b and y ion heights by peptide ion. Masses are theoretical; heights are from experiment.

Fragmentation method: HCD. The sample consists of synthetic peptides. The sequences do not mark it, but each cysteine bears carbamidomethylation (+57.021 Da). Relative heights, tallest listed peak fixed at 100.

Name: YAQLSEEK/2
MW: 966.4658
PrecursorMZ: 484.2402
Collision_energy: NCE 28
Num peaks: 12
147.113 7 y1+
235.108 62 b2+
276.155 19 y2+
363.166 28 b3+
367.190 12 y6++
402.709 3 y7++
405.198 7 y3+
492.230 50 y4+
605.314 69 y5+
733.373 100 y6+
804.410 70 y7+
821.368 1 b7+

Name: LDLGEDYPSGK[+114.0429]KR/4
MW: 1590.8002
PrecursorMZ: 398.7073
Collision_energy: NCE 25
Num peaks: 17
175.119 2 y1+
229.118 7 b2+
262.824 11 y6+++
301.690 2 y4++
317.179 1 y7+++
342.202 4 b3+
345.206 10 y5++
393.733 100 y6++
475.264 12 y7++
528.266 3 b5+
532.778 10 y8++
597.299 1 y9++
602.373 5 y4+
625.810 8 y10++
643.293 14 b6+
689.405 11 y5+
786.458 5 y6+

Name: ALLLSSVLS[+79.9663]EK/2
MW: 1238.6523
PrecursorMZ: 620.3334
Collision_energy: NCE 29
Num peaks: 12
147.113 8 y1+
185.128 84 b2+
298.213 82 b3+
411.297 8 b4+
443.154 13 y3+
498.329 4 b5+
556.238 4 y4+
655.306 8 y5+
742.338 22 y6+
829.370 100 y7+
942.454 62 y8+
1055.538 41 y9+

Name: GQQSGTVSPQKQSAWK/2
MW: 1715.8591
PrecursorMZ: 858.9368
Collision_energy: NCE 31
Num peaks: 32
147.113 15 y1+
186.087 30 b2+
314.146 17 b3+
333.192 34 y2+
401.178 8 b4+
404.229 9 y3+
458.199 3 b5+
491.261 13 y4+
530.283 3 y9++
559.247 7 b6+
619.320 14 y5+
630.341 7 y11++
658.315 4 b7+
658.852 11 y12++
692.844 3 b14++
702.367 24 y13++
745.348 8 b8+
747.415 12 y6+
766.397 48 y14++
785.884 8 b15++
830.426 2 y15++
972.526 83 y8+
1059.558 100 y9+
1158.627 35 y10+
1226.612 7 b12+
1259.674 16 y11+
1313.644 7 b13+
1316.696 30 y12+
1384.682 21 b14+
1403.728 37 y13+
1531.786 6 y14+
1570.761 2 b15+

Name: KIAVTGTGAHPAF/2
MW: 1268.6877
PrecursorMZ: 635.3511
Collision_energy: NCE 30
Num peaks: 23
166.086 4 y1+
237.123 8 y2+
242.186 21 b2+
313.223 14 b3+
334.176 100 y3+
412.292 18 b4+
468.767 30 b10++
471.235 13 y4+
513.340 7 b5+
517.293 10 b11++
542.272 1 y5+
552.812 32 b12++
570.361 3 b6+
599.294 7 y6+
671.409 3 b7+
700.341 6 y7+
757.363 23 y8+
799.467 14 b9+
858.410 51 y9+
936.526 56 b10+
957.479 21 y10+
1028.516 72 y11+
1141.600 17 y12+

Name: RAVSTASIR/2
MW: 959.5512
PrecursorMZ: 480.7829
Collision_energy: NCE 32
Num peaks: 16
175.119 100 y1+
228.146 3 b2+
288.203 5 y2+
327.214 3 b3+
337.185 6 b7++
375.235 4 y3+
414.246 4 b4+
446.272 9 y4+
515.294 11 b5+
547.320 6 y5+
586.331 33 b6+
634.352 30 y6+
673.363 65 b7+
733.420 31 y7+
786.447 29 b8+
804.457 63 y8+

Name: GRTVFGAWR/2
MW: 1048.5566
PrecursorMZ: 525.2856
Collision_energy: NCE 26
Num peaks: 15
175.119 89 y1+
214.130 42 b2+
315.178 8 b3+
361.198 8 y2+
414.246 6 b4+
438.230 6 b8++
489.257 39 y4+
496.775 8 y8++
561.314 19 b5+
618.336 8 b6+
636.325 67 y5+
689.373 78 b7+
735.394 33 y6+
836.441 100 y7+
875.452 83 b8+